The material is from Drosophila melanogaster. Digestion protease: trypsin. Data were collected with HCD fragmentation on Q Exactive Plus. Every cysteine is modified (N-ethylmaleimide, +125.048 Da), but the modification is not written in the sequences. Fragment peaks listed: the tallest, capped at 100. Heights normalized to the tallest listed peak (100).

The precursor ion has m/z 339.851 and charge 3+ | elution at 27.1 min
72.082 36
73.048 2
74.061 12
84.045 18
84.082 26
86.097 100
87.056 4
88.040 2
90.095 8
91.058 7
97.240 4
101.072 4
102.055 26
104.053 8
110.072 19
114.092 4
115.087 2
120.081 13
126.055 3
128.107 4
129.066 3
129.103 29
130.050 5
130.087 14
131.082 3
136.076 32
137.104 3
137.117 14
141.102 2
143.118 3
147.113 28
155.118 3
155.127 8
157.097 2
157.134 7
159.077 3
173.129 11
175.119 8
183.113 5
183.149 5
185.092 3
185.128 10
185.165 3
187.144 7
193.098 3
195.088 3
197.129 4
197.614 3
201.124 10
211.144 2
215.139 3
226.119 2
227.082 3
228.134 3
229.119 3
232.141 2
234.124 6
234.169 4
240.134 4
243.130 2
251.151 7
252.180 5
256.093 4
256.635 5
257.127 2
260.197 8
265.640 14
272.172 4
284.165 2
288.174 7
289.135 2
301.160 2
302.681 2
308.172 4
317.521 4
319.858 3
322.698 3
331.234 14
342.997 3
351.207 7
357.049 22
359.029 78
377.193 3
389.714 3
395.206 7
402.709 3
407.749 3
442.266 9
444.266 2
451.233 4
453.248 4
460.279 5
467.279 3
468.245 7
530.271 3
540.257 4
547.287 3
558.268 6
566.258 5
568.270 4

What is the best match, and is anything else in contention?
{"LHGSYEALK": "high, 99%"}

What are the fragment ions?
imm L/I 86.097
imm Y 136.076
y1-H2O 129.103
y1 147.113
imm K-NH3 84.082
imm E 102.055
imm H 110.072
imm E-H2O 84.045
y3 331.234
y1-NH3 130.087
y1++ 74.061
y4-H2O 442.266
y2 260.197
b2 251.151
b4 395.206
b5 558.268
y4 460.279
b3 308.172
b5-H2O 540.257
b4-H2O 377.193
a5 530.271

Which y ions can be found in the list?
y1, y2, y3 and y4.

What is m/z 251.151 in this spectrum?
That's b2 at m/z 251.151, in other words the first 2 residues (LH), charge 1+.